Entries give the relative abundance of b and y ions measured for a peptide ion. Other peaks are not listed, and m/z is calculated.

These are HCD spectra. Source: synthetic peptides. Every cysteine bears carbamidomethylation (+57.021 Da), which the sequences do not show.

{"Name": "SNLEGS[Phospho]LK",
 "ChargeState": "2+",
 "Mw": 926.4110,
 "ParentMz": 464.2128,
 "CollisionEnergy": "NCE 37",
 "masses": [147.1128,202.0822,260.1969,315.1663,484.2167,613.2593],
 "heights": [60,100,20,4,5,5],
 "ann": ["y_1","b_2","y_2","b_3","y_4","y_5"]}

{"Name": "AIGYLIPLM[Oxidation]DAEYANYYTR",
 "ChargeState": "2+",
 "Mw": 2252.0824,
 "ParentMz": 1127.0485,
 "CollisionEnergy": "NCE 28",
 "masses": [175.1190,185.1284,242.1499,276.1666,405.2133,439.2299,518.2973,602.2933,631.3813,716.3362,728.4341,787.3734,811.8614,868.4034,950.4366,988.5536,1079.4792,1150.5164,1265.5433,1412.5787,1525.6627,1622.7156,1735.7996],
 "heights": [2,4,6,3,60,6,100,4,32,5,2,6,35,12,7,1,4,8,7,3,1,67,4],
 "ann": ["y_1","b_2","b_3","y_2","b_4","y_3","b_5","y_4","b_6","y_5","b_7","y_6","y_13²⁺","y_14²⁺","y_7","b_9","y_8","y_9","y_10","y_11","y_12","y_13","y_14"]}

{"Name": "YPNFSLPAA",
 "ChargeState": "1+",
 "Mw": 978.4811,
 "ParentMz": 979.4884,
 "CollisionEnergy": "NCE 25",
 "masses": [258.1448,261.1234,371.2289,375.1663,522.2347,609.2667,722.3508,816.4250,819.4036,890.4407],
 "heights": [17,2,6,5,14,15,100,2,3,12],
 "ann": ["y_3","b_2","y_4","b_3","b_4","b_5","b_6","y_8","b_7","b_8"]}

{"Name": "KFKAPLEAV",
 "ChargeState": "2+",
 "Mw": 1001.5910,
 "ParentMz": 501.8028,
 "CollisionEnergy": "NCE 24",
 "masses": [118.0863,189.1234,276.1707,318.1660,343.2234,404.2656,407.7447,443.2633,475.3027,528.3028,599.3399,685.4396,727.4349,814.4822,874.5033,885.5193],
 "heights": [13,37,5,5,2,6,31,100,11,13,8,13,11,38,40,16],
 "ann": ["y_1","y_2","b_2","y_3","b_6²⁺","b_3","b_7²⁺","b_8²⁺","b_4","y_5","y_6","b_6","y_7","b_7","y_8","b_8"]}

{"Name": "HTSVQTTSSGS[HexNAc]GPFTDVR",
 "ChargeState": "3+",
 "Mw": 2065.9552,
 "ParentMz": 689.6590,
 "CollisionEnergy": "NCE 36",
 "masses": [175.1190,239.1139,274.1874,326.1459,425.2143,553.2729,654.3206,734.3832,791.4046,914.9316,1138.5375,1312.6016],
 "heights": [17,46,100,5,12,23,5,16,20,16,5,17],
 "ann": ["y_1","b_2","y_2","b_3","b_4","b_5","b_6","y_6","y_7","y_16²⁺","y_9","y_11"]}

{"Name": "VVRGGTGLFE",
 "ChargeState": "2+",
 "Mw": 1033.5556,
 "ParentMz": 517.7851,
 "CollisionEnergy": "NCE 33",
 "masses": [148.0604,295.1288,355.2452,570.3358,627.3573,740.4413,836.4261,887.5098,935.4945],
 "heights": [36,43,3,2,33,100,4,20,1],
 "ann": ["y_1","y_2","b_3","b_6","b_7","b_8","y_8","b_9","y_9"]}

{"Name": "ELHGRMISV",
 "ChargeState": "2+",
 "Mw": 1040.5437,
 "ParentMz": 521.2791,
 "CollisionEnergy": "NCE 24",
 "masses": [205.1183,380.1928,400.2158,419.2236,456.7578,462.7396,662.3654,799.4243,837.4399],
 "heights": [13,20,100,20,13,27,40,20,13],
 "ann": ["y_2","b_3","y_7²⁺","b_7²⁺","y_8²⁺","b_8²⁺","y_6","y_7","b_7"]}

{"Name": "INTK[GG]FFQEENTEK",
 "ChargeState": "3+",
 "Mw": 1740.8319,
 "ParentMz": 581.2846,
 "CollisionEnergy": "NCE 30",
 "masses": [147.1128,228.1343,276.1554,329.1819,377.2031,433.2320,439.1985,491.2460,497.2613,512.7327,571.3198,620.2886,707.3359,718.3882,749.3312,757.8597,798.3704,814.8812,865.4567,877.3898,993.5153,1024.4581,1171.5266],
 "heights": [16,35,7,8,14,3,4,37,3,3,6,43,18,15,100,29,3,11,6,46,3,39,38],
 "ann": ["y_1","b_2","y_2","b_3","y_3","b_6²⁺","y_7²⁺","y_4","b_7²⁺","y_8²⁺","b_4","y_5","y_10²⁺","b_5","y_6","y_11²⁺","b_12²⁺","y_12²⁺","b_6","y_7","b_7","y_8","y_9"]}

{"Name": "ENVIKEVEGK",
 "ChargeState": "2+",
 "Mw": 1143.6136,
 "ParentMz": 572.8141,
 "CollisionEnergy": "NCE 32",
 "masses": [147.1128,204.1343,244.0928,333.1768,343.1612,345.1951,401.7371,432.2453,451.2713,456.2453,508.2928,561.2878,584.3402,689.3828,713.3828,802.4669,812.4512,901.5353,941.4938,998.5153,1015.5782],
 "heights": [20,96,97,26,62,3,9,27,15,8,27,48,2,100,10,93,12,29,10,5,3],
 "ann": ["y_1","y_2","b_2","y_3","b_3","y_6²⁺","y_7²⁺","y_4","y_8²⁺","b_4","y_9²⁺","y_5","b_5","y_6","b_6","y_7","b_7","y_8","b_8","b_9","y_9"]}

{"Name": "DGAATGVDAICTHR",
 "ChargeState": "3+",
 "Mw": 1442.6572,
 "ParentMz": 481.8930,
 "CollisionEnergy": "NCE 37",
 "masses": [173.0557,175.1190,244.0928,287.1317,312.1779,315.1299,343.6738,379.1923,413.2256,436.7058,473.1991,486.2400,514.7507,565.2746,573.2562,686.3403,757.3774,872.4043,971.4727,1028.4941,1129.5419],
 "heights": [100,43,44,5,12,4,5,6,23,12,1,4,7,5,87,40,45,83,6,16,1],
 "ann": ["b_2","y_1","b_3","y_4²⁺","y_2","b_4","y_5²⁺","y_6²⁺","y_3","y_7²⁺","b_6","y_8²⁺","y_9²⁺","y_10²⁺","y_4","y_5","y_6","y_7","y_8","y_9","y_10"]}

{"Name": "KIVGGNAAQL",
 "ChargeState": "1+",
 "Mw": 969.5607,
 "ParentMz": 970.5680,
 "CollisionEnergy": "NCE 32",
 "masses": [260.1605,331.1976,341.2547,398.2762,455.2976,569.3406,630.3206,640.3777,711.4148,729.3890,839.4734,842.4730],
 "heights": [22,10,19,10,19,32,15,65,100,35,86,8],
 "ann": ["y_2","y_3","b_3","b_4","b_5","b_6","y_7","b_7","b_8","y_8","b_9","y_9"]}

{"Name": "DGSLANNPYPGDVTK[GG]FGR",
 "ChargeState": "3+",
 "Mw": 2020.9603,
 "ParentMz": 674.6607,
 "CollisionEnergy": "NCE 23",
 "masses": [173.0557,175.1190,232.1404,260.0877,311.1770,361.7008,373.1718,379.2088,411.2350,444.2089,468.7485,497.2592,545.7856,558.2518,621.3467,627.3173,672.2947,675.8437,722.3944,732.8651,769.3475,789.8866,821.4628,825.4052,881.9472,925.4632,932.4108,936.4897,993.5112,1090.5640,1201.5120,1253.6273,1350.6801],
 "heights": [6,1,4,30,2,7,11,12,5,19,2,2,99,5,7,9,21,100,16,36,10,55,5,80,28,6,10,3,6,83,2,2,6],
 "ann": ["b_2","y_1","y_2","b_3","y_4²⁺","y_5²⁺","b_4","y_3","y_6²⁺","b_5","y_7²⁺","y_8²⁺","y_9²⁺","b_6","y_4","y_10²⁺","b_7","y_11²⁺","y_5","y_12²⁺","b_8","y_13²⁺","y_6","y_14²⁺","y_15²⁺","y_16²⁺","b_9","y_7","y_8","y_9","b_12","y_10","y_11"]}

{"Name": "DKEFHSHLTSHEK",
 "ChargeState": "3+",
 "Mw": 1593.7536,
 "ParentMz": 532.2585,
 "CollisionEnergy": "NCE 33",
 "masses": [147.1128,244.1292,276.1554,329.1532,373.1718,413.2143,426.2221,441.1987,469.7382,497.7407,500.2463,520.2402,538.2676,601.2940,611.8018,657.2991,660.3100,676.3231,714.3781,724.8313,740.3706,744.3311,851.4370,881.3900,938.4690],
 "heights": [27,16,19,3,19,11,21,14,19,10,16,16,41,65,49,16,10,100,46,17,3,3,21,3,27],
 "ann": ["y_1","b_2","y_2","b_5²⁺","b_3","y_3","y_7²⁺","b_7²⁺","y_8²⁺","b_8²⁺","y_4","b_4","y_9²⁺","y_5","y_10²⁺","b_5","b_11²⁺","y_11²⁺","y_6","b_12²⁺","y_12²⁺","b_6","y_7","b_7","y_8"]}

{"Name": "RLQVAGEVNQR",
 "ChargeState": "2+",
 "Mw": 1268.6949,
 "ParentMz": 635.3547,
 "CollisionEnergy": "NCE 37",
 "masses": [175.1190,497.3195,516.2889,568.3566,625.3780,702.3529,754.4206,773.3900,853.4890,872.4584,967.5320,1000.5170,1095.5906,1113.6011],
 "heights": [60,20,40,20,20,20,100,50,40,30,50,30,10,40],
 "ann": ["y_1","b_4","y_4","b_5","b_6","y_6","b_7","y_7","b_8","y_8","b_9","y_9","b_10","y_10"]}